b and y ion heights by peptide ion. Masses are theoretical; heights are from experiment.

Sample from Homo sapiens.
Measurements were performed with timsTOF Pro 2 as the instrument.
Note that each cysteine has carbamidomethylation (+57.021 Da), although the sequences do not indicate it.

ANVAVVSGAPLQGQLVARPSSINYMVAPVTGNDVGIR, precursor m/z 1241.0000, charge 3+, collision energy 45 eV
mass = 356.193, relInt = 34.7, ion = b4
mass = 444.293, relInt = 33.3, ion = y4
mass = 455.261, relInt = 28.0, ion = b5
mass = 554.330, relInt = 77.3, ion = b6
mass = 641.362, relInt = 41.3, ion = b7
mass = 730.384, relInt = 13.3, ion = y7
mass = 769.420, relInt = 41.3, ion = b9
mass = 831.432, relInt = 33.3, ion = y8
mass = 995.507, relInt = 13.3, ion = y19++
mass = 1027.553, relInt = 33.3, ion = y10
mass = 1058.597, relInt = 100.0, ion = b22++
mass = 1073.557, relInt = 49.3, ion = y20++
mass = 1098.590, relInt = 48.0, ion = y11
mass = 1197.150, relInt = 66.7, ion = b24++
mass = 1262.671, relInt = 14.7, ion = b25++
mass = 1328.699, relInt = 16.0, ion = y13
mass = 1347.723, relInt = 16.0, ion = b27++
mass = 1476.790, relInt = 16.0, ion = y28++
mass = 1491.762, relInt = 14.7, ion = y14
mass = 1512.308, relInt = 13.3, ion = y29++
mass = 1540.819, relInt = 44.0, ion = y30++
mass = 1584.335, relInt = 38.7, ion = y31++
mass = 1633.869, relInt = 58.6, ion = y32++
mass = 1683.404, relInt = 13.3, ion = y33++

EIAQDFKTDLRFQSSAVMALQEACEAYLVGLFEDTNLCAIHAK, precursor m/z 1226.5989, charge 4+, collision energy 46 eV
mass = 355.209, relInt = 79.1, ion = y3
mass = 468.293, relInt = 100.0, ion = y4
mass = 514.271, relInt = 56.4, ion = y9++
mass = 636.306, relInt = 59.7, ion = y11++
mass = 699.361, relInt = 17.7, ion = y6
mass = 926.488, relInt = 41.9, ion = y8
mass = 968.992, relInt = 16.1, ion = b17++
mass = 1034.512, relInt = 37.1, ion = b18++
mass = 1070.031, relInt = 91.9, ion = b19++
mass = 1126.573, relInt = 19.4, ion = b20++
mass = 1142.562, relInt = 21.0, ion = y10
mass = 1161.579, relInt = 25.8, ion = b10
mass = 1435.178, relInt = 16.1, ion = b25++
mass = 1552.229, relInt = 33.9, ion = b27++
mass = 1588.779, relInt = 62.9, ion = y14

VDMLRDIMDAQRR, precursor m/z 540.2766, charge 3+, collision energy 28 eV
mass = 265.662, relInt = 100.0, ion = y4++
mass = 323.175, relInt = 85.2, ion = y5++
mass = 388.695, relInt = 56.7, ion = y6++
mass = 445.237, relInt = 29.7, ion = y7++
mass = 459.227, relInt = 31.1, ion = b4
mass = 459.279, relInt = 14.9, ion = y3
mass = 530.316, relInt = 14.9, ion = y4
mass = 615.328, relInt = 54.1, ion = b5
mass = 645.343, relInt = 44.6, ion = y5
mass = 702.864, relInt = 78.4, ion = y11++
mass = 730.355, relInt = 89.2, ion = b6
mass = 760.377, relInt = 44.6, ion = y12++
mass = 843.439, relInt = 17.6, ion = b7
mass = 1089.507, relInt = 55.4, ion = b9

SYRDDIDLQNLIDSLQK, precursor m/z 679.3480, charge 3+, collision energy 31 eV
mass = 475.287, relInt = 30.7, ion = y4
mass = 489.730, relInt = 6.7, ion = b8++
mass = 553.759, relInt = 14.7, ion = b9++
mass = 590.314, relInt = 100.0, ion = y5
mass = 610.781, relInt = 10.0, ion = b10++
mass = 637.258, relInt = 32.7, ion = b5
mass = 703.398, relInt = 96.0, ion = y6
mass = 750.342, relInt = 38.0, ion = b6
mass = 816.483, relInt = 21.3, ion = y7
mass = 865.369, relInt = 30.0, ion = b7
mass = 930.525, relInt = 20.0, ion = y8
mass = 978.453, relInt = 8.0, ion = b8
mass = 1058.584, relInt = 28.0, ion = y9
mass = 1106.511, relInt = 15.3, ion = b9
mass = 1220.554, relInt = 6.7, ion = b10
mass = 1286.695, relInt = 18.7, ion = y11
mass = 1446.722, relInt = 16.7, ion = b12

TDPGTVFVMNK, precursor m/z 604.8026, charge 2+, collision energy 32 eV
mass = 392.196, relInt = 64.8, ion = y3
mass = 491.265, relInt = 14.1, ion = y4
mass = 638.333, relInt = 74.7, ion = y5
mass = 737.401, relInt = 100.0, ion = y6
mass = 838.449, relInt = 19.7, ion = y7
mass = 895.471, relInt = 36.6, ion = y8
mass = 992.523, relInt = 14.1, ion = y9

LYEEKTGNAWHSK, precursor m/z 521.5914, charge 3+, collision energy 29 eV
mass = 234.145, relInt = 48.1, ion = y2
mass = 277.155, relInt = 12.3, ion = b2
mass = 371.204, relInt = 46.2, ion = y3
mass = 514.767, relInt = 36.8, ion = y9++
mass = 535.240, relInt = 22.6, ion = b4
mass = 557.283, relInt = 44.3, ion = y4
mass = 579.289, relInt = 30.2, ion = y10++
mass = 628.320, relInt = 26.4, ion = y5
mass = 643.810, relInt = 25.5, ion = y11++
mass = 725.341, relInt = 39.6, ion = y12++
mass = 799.385, relInt = 31.1, ion = y7
mass = 900.432, relInt = 100.0, ion = y8
mass = 1028.527, relInt = 20.8, ion = y9
mass = 1157.570, relInt = 26.4, ion = y10

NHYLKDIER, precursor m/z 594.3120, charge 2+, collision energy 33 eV
mass = 252.109, relInt = 55.0, ion = b2
mass = 415.172, relInt = 100.0, ion = b3
mass = 417.246, relInt = 39.5, ion = y3
mass = 528.257, relInt = 22.9, ion = b4
mass = 532.273, relInt = 21.1, ion = y4
mass = 660.367, relInt = 22.0, ion = y5
mass = 771.378, relInt = 43.1, ion = b6
mass = 773.452, relInt = 44.0, ion = y6
mass = 936.515, relInt = 44.9, ion = y7